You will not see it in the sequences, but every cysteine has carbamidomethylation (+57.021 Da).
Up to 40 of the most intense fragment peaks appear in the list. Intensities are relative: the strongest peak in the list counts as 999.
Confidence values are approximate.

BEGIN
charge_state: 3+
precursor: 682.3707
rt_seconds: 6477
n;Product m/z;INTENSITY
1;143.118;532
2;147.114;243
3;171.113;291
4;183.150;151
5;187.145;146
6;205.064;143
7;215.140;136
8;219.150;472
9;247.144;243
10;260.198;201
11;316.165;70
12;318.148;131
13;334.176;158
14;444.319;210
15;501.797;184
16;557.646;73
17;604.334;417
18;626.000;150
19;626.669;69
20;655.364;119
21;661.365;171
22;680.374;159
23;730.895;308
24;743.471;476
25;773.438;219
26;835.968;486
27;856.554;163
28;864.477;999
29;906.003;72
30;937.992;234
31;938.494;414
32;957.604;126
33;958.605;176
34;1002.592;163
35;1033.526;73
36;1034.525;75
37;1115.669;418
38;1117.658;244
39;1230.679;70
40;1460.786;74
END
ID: GLM(+15.99)GPLTELDTKDVDALLK - 99%
Modified residues: oxidation on M3 | Molecular formula: C89H153N21O31S | Mass error: +6.9 ppm | Share of listed intensity explained: 57% | Species: Homo sapiens | Measured neutral mass: 2044.090 Da
Fragment annotation:
147.114: y1 +K
260.198: y2 +L
187.145: y3^2+ +L
444.319: y4 +A
773.438: y7 +DVD
1002.592: y9 +TK
501.797: y9^2+
680.374: y12^2+ +ELD
1460.786: y13 +T
730.895: y13^2+
835.968: y15^2+ +PL
864.477: y16^2+ +G
937.992: y17^2+ +M(+15.99)
171.113: b2 +GL
318.148: b3 +M(+15.99)
143.118: a2
205.064: internal-M(+15.99)G
215.140: internal-LT
938.494: y17^2+ M+1

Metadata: Origin (species): Homo sapiens. Experimental condition: treatment: SP1 motif DNA; method: label-free; reduction/alkylation: TCEP and MMTS. Protein digestion was performed with trypsin. Peptides were fragmented with HCD.